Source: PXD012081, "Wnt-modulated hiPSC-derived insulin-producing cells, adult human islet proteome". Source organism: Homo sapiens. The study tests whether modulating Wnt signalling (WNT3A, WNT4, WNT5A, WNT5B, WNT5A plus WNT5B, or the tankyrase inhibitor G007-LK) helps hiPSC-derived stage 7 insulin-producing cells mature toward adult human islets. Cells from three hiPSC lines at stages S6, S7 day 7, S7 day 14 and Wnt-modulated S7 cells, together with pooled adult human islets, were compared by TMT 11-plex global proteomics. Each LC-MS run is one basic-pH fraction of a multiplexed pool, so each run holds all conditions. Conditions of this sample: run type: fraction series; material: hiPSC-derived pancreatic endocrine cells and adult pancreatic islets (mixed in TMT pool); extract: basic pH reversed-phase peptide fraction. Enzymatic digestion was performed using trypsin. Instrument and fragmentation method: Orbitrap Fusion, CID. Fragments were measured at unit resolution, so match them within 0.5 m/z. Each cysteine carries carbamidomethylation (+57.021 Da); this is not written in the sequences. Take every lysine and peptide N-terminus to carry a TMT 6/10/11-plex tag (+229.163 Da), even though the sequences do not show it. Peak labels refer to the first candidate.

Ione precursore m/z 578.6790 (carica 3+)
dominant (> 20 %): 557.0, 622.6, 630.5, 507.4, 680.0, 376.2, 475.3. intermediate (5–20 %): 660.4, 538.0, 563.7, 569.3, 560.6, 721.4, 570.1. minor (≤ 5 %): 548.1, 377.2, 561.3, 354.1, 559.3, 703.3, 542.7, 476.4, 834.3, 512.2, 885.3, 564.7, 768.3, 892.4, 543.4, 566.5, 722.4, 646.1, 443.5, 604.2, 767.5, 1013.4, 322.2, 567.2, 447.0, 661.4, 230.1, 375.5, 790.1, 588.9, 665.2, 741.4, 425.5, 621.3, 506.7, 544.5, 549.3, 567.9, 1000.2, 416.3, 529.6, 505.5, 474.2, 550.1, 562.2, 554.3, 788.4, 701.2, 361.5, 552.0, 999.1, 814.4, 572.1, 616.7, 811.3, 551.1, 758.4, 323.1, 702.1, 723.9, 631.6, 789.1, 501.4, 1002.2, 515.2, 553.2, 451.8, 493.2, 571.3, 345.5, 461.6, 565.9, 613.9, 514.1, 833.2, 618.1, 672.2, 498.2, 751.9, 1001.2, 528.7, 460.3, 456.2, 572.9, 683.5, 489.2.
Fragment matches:
mz,ion
376.2,y1
475.3,y2
622.6,y3
721.4,y4
538.0,y7^2
559.3,b3
660.4,b4
507.4,b7^2
557.0,b8^2
630.5,b9^2
680.0,b10^2
377.2,y1 iso1
476.4,y2 iso1
661.4,b4 iso1
722.4,y4 iso1
Call: DTITPQQVFVK
Conf.: 99%
Chemical formula: C74[13C]8H134N16[15N]2O22
Precursor mass error: +1.3 ppm
Share of listed intensity explained: 65%
Bonds covered: 6 of 10
Source protein: Protein PALS2 (PALS2, Q9NZW5)
Location: 211-221
Protein's organism: Homo sapiens
Order not shown by the fragments: D1-I3, P5-Q7